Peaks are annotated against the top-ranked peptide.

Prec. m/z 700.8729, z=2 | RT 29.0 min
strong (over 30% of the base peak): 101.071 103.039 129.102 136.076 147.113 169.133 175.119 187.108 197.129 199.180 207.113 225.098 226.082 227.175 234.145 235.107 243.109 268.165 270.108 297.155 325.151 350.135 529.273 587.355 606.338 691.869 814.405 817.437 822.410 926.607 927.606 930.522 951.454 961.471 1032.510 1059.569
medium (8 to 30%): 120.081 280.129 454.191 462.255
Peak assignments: 147.113 is y1 +K | 234.145 is y2 +S | 462.255 is y4 +DL | 817.437 is y7 +NQL | 930.522 is y8 +L | 1059.569 is y9 +E | 243.109 is b2 +QN | 129.102 is y1-H2O | 225.098 is b2-H2O | 226.082 is b2-NH3 | 325.151 is b3-NH3 | 454.191 is b4-NH3 | 101.071 is a1 | 691.869 is p-H2O 2+
Candidate: QNVELNQLDLSK - almost certain, 99%
Modified residues: none | Formula: C59H101N17O22 | Mass error: +0.4 ppm | Intensity explained: 31% | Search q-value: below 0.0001
Probable co-eluting peptide: GDPVAFAVDEQPR/2 at m/z 700.85, with 175.119 is y1 | 270.108 is b3 | 529.273 is y4 | 814.405 is y7 | 961.471 is y8 | 1032.510 is y9

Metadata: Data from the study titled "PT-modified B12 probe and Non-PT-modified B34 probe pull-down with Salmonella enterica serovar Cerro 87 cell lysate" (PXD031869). organism=Salmonella enterica subsp. enterica serovar Cerro. Recorded for this sample: strain: Cerro 87; material: cell lysate pull-down; medium: LB; treatment: PT-modified DNA probe B12 pull-down. Proteolytic enzyme: trypsin. Tandem mass spectra were obtained on Q Exactive.